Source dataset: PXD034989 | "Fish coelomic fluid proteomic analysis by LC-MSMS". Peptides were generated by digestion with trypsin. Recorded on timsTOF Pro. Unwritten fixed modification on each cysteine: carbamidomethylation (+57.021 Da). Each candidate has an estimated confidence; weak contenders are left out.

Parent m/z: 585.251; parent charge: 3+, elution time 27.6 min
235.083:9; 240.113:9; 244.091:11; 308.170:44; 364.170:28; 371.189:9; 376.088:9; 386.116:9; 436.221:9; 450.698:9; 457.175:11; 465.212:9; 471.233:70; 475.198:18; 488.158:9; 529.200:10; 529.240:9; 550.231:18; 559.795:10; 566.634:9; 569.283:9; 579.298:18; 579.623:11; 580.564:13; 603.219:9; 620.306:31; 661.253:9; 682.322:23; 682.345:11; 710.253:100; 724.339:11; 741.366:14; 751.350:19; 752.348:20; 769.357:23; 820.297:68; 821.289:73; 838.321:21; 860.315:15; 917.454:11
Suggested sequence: GHLYPNSFQCGEGCK, 99%
Elemental formula: C74H108N22O24S2 | Theoretical neutral mass: 1752.7348 Da | Protein match: Uncharacterized protein LOC113047453 (LOC113047453, A0A6P6JXH1) | Location: 34-48 | Measured neutral mass: 1752.731 Da | Order taken from the database: G1-L3, P5-N6, G11-E12, G13-K15
Peak annotations:
244.091 → GEG internal
308.170 → b3
364.170 → y3
471.233 → b4
475.198 → y4-H2O
550.231 → y5
682.322 → b6
710.253 → y6
741.366 → a7
751.350 → b7-H2O
752.348 → b7-NH3
769.357 → b7
820.297 → y7-H2O
821.289 → y7-NH3
838.321 → y7